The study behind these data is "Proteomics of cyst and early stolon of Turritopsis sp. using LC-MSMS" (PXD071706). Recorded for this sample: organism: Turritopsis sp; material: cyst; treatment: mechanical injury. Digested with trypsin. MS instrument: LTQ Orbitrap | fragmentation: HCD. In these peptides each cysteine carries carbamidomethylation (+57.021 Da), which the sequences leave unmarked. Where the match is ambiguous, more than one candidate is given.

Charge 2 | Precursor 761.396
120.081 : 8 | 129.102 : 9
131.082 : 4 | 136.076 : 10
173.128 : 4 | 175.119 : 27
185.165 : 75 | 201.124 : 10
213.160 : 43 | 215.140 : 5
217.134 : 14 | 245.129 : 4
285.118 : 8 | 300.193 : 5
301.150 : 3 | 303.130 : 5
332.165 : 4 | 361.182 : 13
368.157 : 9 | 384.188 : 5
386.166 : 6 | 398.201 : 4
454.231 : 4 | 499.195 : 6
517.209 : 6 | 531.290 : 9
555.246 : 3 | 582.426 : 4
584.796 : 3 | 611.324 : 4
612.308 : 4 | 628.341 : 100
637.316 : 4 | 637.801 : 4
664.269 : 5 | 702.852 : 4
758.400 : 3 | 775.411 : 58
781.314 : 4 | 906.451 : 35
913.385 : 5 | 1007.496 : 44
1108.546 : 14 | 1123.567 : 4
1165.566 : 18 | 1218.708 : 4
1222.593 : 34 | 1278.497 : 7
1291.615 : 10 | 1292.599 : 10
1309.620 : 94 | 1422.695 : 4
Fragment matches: y1 +R (175.119); y3 +AD (361.182); y5 +GI (531.290); y6 +P (628.341); y7 +F (775.411); y8 +M (906.451); y9 +T (1007.496); y10 +T (1108.546); y11 +G (1165.566); y12 +G (1222.593); y13 +S (1309.620); y14 +L (1422.695); b2 +VL (213.160); b3 +S (300.193); y13-H2O (1291.615); y13-NH3 (1292.599); y14-H2O^2 (702.852); a2 (185.165); internal-LS-CO (173.128); internal-LS (201.124); internal-FP-CO (217.134); internal-FP (245.129); internal-SGGT (303.130); internal-PGIAD (454.231); F immonium (120.081)
Sequences that fit: {"VLSGGTTMFPGIADR": "99%"}
Modified residues: none | Formula: C66H108N18O21S | Termini: one end was not made by the enzyme